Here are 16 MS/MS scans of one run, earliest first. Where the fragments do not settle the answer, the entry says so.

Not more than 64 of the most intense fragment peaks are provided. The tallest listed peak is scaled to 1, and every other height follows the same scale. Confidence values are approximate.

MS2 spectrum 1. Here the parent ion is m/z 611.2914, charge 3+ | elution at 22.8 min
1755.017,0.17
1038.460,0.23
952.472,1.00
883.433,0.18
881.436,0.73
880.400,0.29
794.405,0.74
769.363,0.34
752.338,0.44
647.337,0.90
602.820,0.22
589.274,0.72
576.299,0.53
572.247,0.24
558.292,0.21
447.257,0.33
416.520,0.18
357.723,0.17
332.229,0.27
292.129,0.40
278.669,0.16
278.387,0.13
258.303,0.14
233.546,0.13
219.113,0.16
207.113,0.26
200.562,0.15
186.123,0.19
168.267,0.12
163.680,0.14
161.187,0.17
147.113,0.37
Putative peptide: KNW[Dioxidation]QYQASFAEDGKK, probability 0.85
Formula: C81H118N22O27; Protein's organism: Flavobacterium johnsoniae; Neutral mass: 1830.852 Da; Order taken from the database: K1-Q4, G13-K14
Matched peaks: 147.113 y1, 186.123 int GK, 219.113 int FA, 292.129 int QY, 332.229 y3, 447.257 y4, 558.292 y5-H2O, 572.247 b4-NH3, 576.299 y5, 589.274 b4, 647.337 y6, 752.338 b5, 794.405 y7, 880.400 b6, 881.436 y8, 952.472 y9, 1038.460 b8

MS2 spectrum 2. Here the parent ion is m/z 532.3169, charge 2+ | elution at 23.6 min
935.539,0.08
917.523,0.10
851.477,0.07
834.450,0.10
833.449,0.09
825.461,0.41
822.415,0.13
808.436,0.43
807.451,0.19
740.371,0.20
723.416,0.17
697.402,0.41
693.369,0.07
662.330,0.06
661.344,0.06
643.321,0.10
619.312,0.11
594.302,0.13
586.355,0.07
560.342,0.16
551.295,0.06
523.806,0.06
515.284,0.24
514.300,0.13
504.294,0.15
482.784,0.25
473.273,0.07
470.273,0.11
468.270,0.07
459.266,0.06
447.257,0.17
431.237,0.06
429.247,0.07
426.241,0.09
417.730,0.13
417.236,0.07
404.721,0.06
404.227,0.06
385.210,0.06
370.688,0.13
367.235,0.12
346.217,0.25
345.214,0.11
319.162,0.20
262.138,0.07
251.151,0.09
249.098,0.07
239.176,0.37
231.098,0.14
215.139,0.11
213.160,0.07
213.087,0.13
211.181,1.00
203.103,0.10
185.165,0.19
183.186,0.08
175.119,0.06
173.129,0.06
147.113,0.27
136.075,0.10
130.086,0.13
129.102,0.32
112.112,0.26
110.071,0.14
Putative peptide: none found
Neutral mass: 1062.619 Da

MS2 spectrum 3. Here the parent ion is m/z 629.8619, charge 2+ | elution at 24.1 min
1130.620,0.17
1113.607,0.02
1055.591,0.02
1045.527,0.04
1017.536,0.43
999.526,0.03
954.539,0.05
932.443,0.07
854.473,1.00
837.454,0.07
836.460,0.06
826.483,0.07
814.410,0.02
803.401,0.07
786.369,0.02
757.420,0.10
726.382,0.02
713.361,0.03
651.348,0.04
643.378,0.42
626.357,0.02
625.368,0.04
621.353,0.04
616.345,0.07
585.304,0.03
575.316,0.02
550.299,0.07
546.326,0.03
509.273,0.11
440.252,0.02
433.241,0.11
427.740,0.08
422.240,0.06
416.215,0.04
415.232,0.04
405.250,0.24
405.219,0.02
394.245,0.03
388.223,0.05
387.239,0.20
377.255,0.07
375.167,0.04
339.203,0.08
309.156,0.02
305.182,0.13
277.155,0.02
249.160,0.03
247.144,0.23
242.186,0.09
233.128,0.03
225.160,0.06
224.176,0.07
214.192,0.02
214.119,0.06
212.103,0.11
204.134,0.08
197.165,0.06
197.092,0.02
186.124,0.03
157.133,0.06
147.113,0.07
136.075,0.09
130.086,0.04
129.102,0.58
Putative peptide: KLYPNPIQTGK, probability 0.99
Formula: C58H95N15O16; Protein's organism: Flavobacterium johnsoniae; Neutral mass: 1257.709 Da; Order taken from the database: none
Matched peaks: 129.102 y1-H2O, 130.086 y1-NH3, 136.075 immonium Y, 147.113 y1, 186.124 y2-H2O, 204.134 y2, 212.103 int PN, 214.192 a2, 224.176 b2-H2O, 225.160 b2-NH3, 242.186 b2, 249.160 int LY-CO, 277.155 int LY, 305.182 y3, 309.156 int PNP, 339.203 int PIQ, 375.167 int YPN, 377.255 a3, 387.239 b3-H2O, 388.223 b3-NH3, 405.250 b3, 415.232 y4-H2O, 416.215 y4-NH3, 422.240 int PNPI, 427.740 y8^2, 433.241 y4, 440.252 int PIQT, 509.273 y9^2, 546.326 y5, 550.299 int PNPIQ, 616.345 b5, 621.353 precursor-NH3^2, 625.368 y6-H2O, 626.357 y6-NH3, 643.378 y6, 651.348 int PNPIQT, 757.420 y7, 826.483 b7, 836.460 y8-H2O, 837.454 y8-NH3, 854.473 y8, 954.539 b8, 999.526 y9-H2O, 1017.536 y9, 1055.591 b9, 1130.620 y10

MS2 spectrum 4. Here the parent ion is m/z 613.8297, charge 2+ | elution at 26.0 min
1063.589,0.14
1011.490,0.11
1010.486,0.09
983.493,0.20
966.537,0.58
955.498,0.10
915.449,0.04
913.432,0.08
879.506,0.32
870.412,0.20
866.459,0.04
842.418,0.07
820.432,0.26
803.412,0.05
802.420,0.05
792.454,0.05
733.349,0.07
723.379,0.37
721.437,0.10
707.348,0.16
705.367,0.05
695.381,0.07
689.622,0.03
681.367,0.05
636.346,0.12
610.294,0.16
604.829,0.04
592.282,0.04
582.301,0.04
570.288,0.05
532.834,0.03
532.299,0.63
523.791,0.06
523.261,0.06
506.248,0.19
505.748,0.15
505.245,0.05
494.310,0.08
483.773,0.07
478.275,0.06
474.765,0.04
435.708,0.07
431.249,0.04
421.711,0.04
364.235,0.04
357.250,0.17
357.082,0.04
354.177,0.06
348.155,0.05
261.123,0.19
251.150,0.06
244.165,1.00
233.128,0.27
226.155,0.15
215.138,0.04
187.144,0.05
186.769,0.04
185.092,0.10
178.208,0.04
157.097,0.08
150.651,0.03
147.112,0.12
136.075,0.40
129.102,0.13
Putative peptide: none found
Neutral mass: 1225.645 Da

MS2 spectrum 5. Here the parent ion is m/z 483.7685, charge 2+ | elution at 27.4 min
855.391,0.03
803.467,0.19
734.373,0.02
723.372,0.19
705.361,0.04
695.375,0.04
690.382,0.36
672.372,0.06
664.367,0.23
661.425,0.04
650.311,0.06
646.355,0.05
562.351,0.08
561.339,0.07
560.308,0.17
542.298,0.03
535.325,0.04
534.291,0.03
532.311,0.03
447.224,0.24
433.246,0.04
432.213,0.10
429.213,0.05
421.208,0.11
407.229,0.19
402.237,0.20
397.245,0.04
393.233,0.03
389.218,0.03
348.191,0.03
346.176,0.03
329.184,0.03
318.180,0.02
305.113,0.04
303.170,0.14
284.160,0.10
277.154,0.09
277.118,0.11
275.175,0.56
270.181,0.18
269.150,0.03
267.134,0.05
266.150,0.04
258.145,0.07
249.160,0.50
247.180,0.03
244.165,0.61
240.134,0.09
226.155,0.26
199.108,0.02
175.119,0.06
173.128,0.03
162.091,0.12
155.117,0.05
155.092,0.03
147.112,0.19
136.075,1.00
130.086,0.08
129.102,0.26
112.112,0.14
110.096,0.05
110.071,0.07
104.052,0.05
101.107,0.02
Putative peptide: no confident match
Neutral mass: 965.522 Da

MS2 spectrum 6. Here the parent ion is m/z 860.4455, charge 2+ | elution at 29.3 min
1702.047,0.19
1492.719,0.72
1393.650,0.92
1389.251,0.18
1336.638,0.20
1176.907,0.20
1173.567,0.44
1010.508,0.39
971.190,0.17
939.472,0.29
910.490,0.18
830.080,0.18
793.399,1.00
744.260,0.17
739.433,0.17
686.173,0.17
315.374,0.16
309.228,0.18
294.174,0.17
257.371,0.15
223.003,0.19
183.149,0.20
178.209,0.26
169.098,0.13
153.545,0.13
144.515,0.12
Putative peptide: KVVGYYAQW[Oxidation]SIYAR, probability 0.35
Neutral mass: 1718.876 Da
Matched peaks: 309.228 b3-H2O, 793.399 y6-H2O, 939.472 y7, 1010.508 y8, 1173.567 y9, 1336.638 y10, 1393.650 y11, 1492.719 y12

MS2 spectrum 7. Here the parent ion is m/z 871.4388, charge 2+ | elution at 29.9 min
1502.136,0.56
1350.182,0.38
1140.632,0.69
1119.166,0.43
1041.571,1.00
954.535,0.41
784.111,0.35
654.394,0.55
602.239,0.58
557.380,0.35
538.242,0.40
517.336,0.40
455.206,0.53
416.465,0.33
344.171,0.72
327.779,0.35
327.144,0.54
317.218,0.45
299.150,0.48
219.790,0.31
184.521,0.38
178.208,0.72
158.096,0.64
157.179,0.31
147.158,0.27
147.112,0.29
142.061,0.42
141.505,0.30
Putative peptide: [Delta:H(2)C(2)]-NWQM[Oxidation]VSGGSVHTVAVK, probability 0.90
Protein's organism: Flavobacterium johnsoniae; Neutral mass: 1740.863 Da; Order taken from the database: N1-W2, G7-V10, T12-V13, A14-V15
Matched peaks: 147.112 y1, 299.150 a2, 317.218 y3, 327.144 b2, 455.206 b3, 517.336 y5, 538.242 b4-CH4SO, 602.239 b4, 654.394 y6, 954.535 y10, 1041.571 y11, 1140.632 y12

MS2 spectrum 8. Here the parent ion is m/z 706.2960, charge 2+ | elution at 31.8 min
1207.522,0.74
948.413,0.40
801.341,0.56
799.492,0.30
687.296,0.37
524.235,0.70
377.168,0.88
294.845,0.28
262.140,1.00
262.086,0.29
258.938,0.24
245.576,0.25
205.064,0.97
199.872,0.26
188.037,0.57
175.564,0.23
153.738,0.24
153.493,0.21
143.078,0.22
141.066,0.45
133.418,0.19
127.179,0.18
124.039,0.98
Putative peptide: GM[Oxidation]GTTFNYFN[Deamidated]DK, probability 0.99
Formula: C62H86N14O22S; Protein's organism: Flavobacterium johnsoniae; Neutral mass: 1410.577 Da; Order taken from the database: G1-M2, D11-K12
Matched peaks: 141.066 b2-CH4SO, 205.064 b2, 262.086 b3, 262.140 y2, 377.168 y3, 524.235 y4, 687.296 y5, 801.341 y6, 948.413 y7, 1207.522 y10

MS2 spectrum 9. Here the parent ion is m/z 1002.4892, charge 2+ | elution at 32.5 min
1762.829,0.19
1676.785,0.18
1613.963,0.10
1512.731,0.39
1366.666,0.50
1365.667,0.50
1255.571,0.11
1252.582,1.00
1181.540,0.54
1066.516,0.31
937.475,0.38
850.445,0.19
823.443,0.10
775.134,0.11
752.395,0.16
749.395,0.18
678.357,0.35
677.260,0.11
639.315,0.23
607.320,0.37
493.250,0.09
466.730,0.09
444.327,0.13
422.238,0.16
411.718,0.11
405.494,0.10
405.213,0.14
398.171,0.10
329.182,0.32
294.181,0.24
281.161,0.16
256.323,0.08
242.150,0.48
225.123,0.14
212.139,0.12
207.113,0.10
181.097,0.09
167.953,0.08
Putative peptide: no confident match
Neutral mass: 2002.964 Da

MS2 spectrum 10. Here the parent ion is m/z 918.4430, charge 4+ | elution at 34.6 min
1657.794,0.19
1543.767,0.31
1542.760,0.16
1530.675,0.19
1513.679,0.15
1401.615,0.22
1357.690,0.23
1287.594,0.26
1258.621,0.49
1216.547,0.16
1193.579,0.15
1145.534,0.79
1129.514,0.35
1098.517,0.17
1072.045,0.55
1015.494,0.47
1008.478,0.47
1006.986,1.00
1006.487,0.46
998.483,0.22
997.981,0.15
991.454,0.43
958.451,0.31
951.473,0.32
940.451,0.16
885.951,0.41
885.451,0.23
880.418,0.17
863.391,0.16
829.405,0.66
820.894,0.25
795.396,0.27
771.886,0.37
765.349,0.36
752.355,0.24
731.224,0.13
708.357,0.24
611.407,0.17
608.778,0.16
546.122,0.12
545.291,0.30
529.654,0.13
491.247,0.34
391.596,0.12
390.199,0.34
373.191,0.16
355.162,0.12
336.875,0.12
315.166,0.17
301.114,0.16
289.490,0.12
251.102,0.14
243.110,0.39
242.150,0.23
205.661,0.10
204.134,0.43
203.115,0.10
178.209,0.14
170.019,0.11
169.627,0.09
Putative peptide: KTTVDYSYGNSANQIQMLNGQVLHQQNFTGEGK, probability 0.99
Formula: C157H244N46O54S; Protein's organism: Flavobacterium johnsoniae; Neutral mass: 3669.743 Da; Order taken from the database: K1-D5, G9-N10, I15-M17, L18-N19, G20-Q21, N27-F28, G30-E31, G32-K33
Matched peaks: 204.134 y2, 242.150 int QI, 243.110 int NQ, 251.102 int YS, 315.166 y3-H2O, 373.191 int IQM, 390.199 y4, 491.247 y5, 545.291 b5, 608.778 b11^2, 708.357 b6, 752.355 y7, 765.349 b14^2, 771.886 y14^2, 795.396 b7, 863.391 y8-NH3, 880.418 y8, 885.451 y16^2, 885.951 y16^2 iso1, 940.451 b8-H2O, 958.451 b8, 991.454 y9-NH3, 1006.487 y18-NH3^2, 1006.986 y18-NH3^2 iso1, 1008.478 y9, 1129.514 b10, 1145.534 y10, 1216.547 b11, 1258.621 y11, 1287.594 b12, 1357.690 y12, 1401.615 b13, 1542.760 y14

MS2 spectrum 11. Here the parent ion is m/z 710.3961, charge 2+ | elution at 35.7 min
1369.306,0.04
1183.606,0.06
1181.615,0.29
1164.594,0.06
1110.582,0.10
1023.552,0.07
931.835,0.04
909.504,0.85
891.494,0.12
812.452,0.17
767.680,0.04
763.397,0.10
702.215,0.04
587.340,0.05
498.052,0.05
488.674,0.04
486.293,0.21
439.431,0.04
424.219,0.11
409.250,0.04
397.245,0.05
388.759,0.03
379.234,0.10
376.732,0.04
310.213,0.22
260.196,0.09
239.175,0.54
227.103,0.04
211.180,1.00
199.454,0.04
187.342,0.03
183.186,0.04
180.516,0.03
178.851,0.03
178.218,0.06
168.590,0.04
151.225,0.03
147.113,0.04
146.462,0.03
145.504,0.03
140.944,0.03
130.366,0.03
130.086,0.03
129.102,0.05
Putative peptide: [Delta:H(2)C(2)]-LVASNPPQTPEIK, probability 0.85
Protein's organism: Flavobacterium johnsoniae; Neutral mass: 1418.778 Da; Order taken from the database: L1-V2, P7-Q8, P10-E11
Matched peaks: 129.102 y1-H2O, 130.086 y1-NH3, 147.113 y1, 211.180 a2, 227.103 int PE, 239.175 b2, 260.196 y2, 310.213 b3, 379.234 b4-H2O, 397.245 b4, 424.219 int PPQT, 486.293 y4, 587.340 y5, 812.452 y7, 891.494 y8-H2O, 909.504 y8, 1023.552 y9, 1110.582 y10, 1164.594 y11-NH3, 1181.615 y11

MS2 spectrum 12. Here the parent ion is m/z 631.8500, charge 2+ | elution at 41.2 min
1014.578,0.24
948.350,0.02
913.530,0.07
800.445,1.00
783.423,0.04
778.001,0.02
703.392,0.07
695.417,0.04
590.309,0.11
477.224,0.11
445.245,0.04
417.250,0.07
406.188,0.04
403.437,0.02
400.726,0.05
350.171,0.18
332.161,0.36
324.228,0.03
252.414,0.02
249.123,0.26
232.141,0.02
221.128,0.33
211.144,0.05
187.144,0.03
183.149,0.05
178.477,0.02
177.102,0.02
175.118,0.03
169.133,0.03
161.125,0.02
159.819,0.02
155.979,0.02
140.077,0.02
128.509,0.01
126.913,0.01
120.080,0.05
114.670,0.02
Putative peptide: TFTLPLIAGC[Propionamide]R, probability 0.75
Neutral mass: 1261.685 Da
Matched peaks: 120.080 immonium F, 175.118 y1, 183.149 int LP-CO, 211.144 int LP, 221.128 a2, 249.123 b2, 324.228 int LPL, 332.161 b3-H2O, 350.171 b3, 400.726 y7^2, 406.188 y3, 445.245 b4-H2O, 477.224 y4, 590.309 y5, 703.392 y6, 783.423 y7-NH3, 800.445 y7, 913.530 y8, 1014.578 y9

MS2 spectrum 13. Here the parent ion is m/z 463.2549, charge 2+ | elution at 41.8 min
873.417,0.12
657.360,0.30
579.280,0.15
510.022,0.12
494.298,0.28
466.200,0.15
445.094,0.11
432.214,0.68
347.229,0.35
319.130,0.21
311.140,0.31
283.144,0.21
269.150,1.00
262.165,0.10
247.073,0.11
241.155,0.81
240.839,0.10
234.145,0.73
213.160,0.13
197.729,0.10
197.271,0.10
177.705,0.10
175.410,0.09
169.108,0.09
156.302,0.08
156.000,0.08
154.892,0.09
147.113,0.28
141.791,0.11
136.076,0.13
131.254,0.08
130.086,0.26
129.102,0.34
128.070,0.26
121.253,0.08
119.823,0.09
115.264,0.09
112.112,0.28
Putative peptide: [Delta:H(2)C(2)]-IEYFLSK, probability 0.90
Protein's organism: Flavobacterium johnsoniae; Neutral mass: 924.495 Da; Order taken from the database: I1-E2
Matched peaks: 112.112 a1, 129.102 y1-H2O, 130.086 y1-NH3, 136.076 immonium Y, 147.113 y1, 234.145 y2, 241.155 a2, 269.150 b2, 283.144 int YF-CO, 311.140 int YF, 347.229 y3, 432.214 b3, 494.298 y4, 579.280 b4, 657.360 y5

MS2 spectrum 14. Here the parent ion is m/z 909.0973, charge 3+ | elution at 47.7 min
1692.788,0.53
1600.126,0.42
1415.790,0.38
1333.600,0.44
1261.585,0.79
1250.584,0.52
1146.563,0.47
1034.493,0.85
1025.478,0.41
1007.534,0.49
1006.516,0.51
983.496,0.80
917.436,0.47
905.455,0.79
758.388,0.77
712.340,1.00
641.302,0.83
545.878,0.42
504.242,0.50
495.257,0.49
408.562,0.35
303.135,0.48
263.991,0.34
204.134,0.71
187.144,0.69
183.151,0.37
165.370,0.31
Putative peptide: KIEGAGMAFESETIDYGTIAHNADGK, probability 0.90
Formula: C117H181N31O42S; Protein's organism: Flavobacterium johnsoniae; Neutral mass: 2724.270 Da; Order taken from the database: K1-A8, S11-E12, T13-I14, G17-I19, N22-D24, G25-K26
Matched peaks: 204.134 y2, 504.242 y5, 641.302 y6, 712.340 y7, 758.388 b8, 905.455 b9, 983.496 y10, 1034.493 b10, 1146.563 y11, 1250.584 b12, 1261.585 y12, 1333.600 b13-H2O

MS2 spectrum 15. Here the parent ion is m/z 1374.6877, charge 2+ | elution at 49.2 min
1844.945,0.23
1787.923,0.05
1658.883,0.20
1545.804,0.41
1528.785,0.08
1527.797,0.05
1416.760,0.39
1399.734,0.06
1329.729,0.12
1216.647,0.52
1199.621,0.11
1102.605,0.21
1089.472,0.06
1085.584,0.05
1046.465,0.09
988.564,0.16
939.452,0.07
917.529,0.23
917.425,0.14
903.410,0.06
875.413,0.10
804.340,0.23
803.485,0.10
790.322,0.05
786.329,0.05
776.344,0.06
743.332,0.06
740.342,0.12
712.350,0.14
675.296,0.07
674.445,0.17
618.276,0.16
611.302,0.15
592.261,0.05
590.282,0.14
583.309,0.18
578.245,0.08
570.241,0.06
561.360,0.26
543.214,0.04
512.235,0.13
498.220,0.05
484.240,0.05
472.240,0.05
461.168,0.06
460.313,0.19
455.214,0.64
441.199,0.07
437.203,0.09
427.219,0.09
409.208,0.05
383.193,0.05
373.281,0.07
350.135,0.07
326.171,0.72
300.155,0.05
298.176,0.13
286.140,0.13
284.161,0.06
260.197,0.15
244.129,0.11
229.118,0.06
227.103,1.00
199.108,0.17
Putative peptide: DGLPEVEYGEIESINNANELTSIIK picked at isotope +1, probability 0.99
Formula: C119H191N29O45; Protein's organism: Flavobacterium johnsoniae; Neutral mass: 2747.361 Da (M+1 peak); Order taken from the database: D1-L3, I24-K25
Matched peaks: 199.108 int PE-CO, 227.103 int PE, 229.118 int EV, 260.197 y2, 286.140 b3, 300.155 int GEI, 326.171 int PEV, 350.135 int EYG, 373.281 y3, 383.193 b4, 455.214 int PEVE, 460.313 y4, 484.240 a5, 512.235 b5, 561.360 y5, 583.309 a6, 611.302 b6, 618.276 int PEVEY, 674.445 y6, 675.296 int PEVEYG, 712.350 a7, 740.342 b7, 803.485 y7, 875.413 a8, 903.410 b8, 917.529 y8, 988.564 y9, 1085.584 y10-NH3, 1089.472 b10, 1102.605 y10, 1199.621 y11-NH3, 1216.647 y11, 1329.729 y12, 1399.734 y13-NH3, 1416.760 y13, 1527.797 y14-H2O, 1528.785 y14-NH3, 1545.804 y14, 1658.883 y15, 1787.923 y16, 1844.945 y17

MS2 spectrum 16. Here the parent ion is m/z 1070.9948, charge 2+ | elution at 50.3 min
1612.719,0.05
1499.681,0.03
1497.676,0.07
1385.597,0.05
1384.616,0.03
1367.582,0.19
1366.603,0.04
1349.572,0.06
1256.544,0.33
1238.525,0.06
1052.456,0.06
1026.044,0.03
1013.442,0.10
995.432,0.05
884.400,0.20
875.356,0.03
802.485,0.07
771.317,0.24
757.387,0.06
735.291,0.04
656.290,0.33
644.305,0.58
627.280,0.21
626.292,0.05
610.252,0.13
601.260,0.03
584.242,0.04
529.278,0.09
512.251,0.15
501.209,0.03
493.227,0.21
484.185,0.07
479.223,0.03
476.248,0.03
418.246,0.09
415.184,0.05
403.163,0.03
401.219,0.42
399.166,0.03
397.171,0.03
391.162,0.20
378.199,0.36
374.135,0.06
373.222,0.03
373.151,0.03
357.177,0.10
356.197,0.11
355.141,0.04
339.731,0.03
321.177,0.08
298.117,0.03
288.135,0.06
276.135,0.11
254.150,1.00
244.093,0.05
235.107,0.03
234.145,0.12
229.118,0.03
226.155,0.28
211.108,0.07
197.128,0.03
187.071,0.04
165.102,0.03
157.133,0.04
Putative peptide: [Delta:H(2)C(2)]-INFQDIQWGELDYDGSSK, probability 0.85
Protein's organism: Flavobacterium johnsoniae; Neutral mass: 2139.975 Da; Order taken from the database: I1-N2, W8-G9, S17-K18
Matched peaks: 187.071 int GE, 226.155 a2, 229.118 int DI, 234.145 y2, 244.093 int QD, 254.150 b2, 276.135 int FQ, 321.177 y3, 355.141 int WGE-H2O, 357.177 int QDI, 373.151 int WGE, 373.222 a3, 378.199 y4, 391.162 int FQD, 401.219 b3, 415.184 int GELD, 493.227 y5, 501.209 int QWGE, 512.251 b4-NH3, 529.278 b4, 626.292 b5-H2O, 627.280 b5-NH3, 644.305 b5, 656.290 y6, 757.387 b6, 771.317 y7, 884.400 y8, 995.432 y9-H2O, 1013.442 y9, 1052.456 y10-H2O, 1238.525 y11-H2O, 1256.544 y11, 1366.603 y12-H2O, 1367.582 y12-NH3, 1497.676 y13, 1612.719 y14

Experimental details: Sampled organism(s): Flavobacterium johnsoniae UW101. Recorded for this sample: strain: UW101; extract: SDS-PAGE gel bands, trypsin digest. Proteins were digested with trypsin. Which instrument? Orbitrap Fusion Lumos.